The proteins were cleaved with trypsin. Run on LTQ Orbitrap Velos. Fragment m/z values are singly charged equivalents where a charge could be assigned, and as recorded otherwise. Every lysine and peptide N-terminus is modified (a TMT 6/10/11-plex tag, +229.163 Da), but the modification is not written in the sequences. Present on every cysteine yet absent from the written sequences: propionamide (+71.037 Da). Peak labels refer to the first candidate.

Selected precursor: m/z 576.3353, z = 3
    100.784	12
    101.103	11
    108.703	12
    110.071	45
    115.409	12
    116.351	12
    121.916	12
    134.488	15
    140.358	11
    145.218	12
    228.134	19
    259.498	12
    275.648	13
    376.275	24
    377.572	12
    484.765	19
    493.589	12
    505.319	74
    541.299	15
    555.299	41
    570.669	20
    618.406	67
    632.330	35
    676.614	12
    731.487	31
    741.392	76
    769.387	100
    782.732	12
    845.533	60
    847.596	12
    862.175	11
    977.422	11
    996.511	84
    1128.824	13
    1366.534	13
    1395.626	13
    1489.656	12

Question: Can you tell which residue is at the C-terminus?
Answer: K, that is, lysine.

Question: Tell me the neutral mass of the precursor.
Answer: Take the m/z, subtract 1.00728, multiply what remains by 3, and you get 1725.984 Da.

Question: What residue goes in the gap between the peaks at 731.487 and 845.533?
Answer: A difference of 114.046 is observed; it matches asparagine (N), residue mass 114.043.

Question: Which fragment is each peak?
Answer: 376.275: y1+ | 505.319: y2+ | 618.406: y3+ | 731.487: y4+ | 845.533: y5+ | 632.330: b3+ | 769.387: b4+ | 996.511: b6+ | 555.299: b7++ | 741.392: a4+ | 570.669: p-NH3+++ | 228.134: internal LN | 110.071: H immonium

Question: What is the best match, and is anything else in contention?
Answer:
#1 VCEHLNLLEK (99%)

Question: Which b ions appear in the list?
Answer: b3, b4, b6 and b7.

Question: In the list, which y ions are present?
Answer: y1, y2, y3, y4 and y5.

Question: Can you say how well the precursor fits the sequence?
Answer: Theory gives m/z 576.3357; the error is then -0.7 ppm.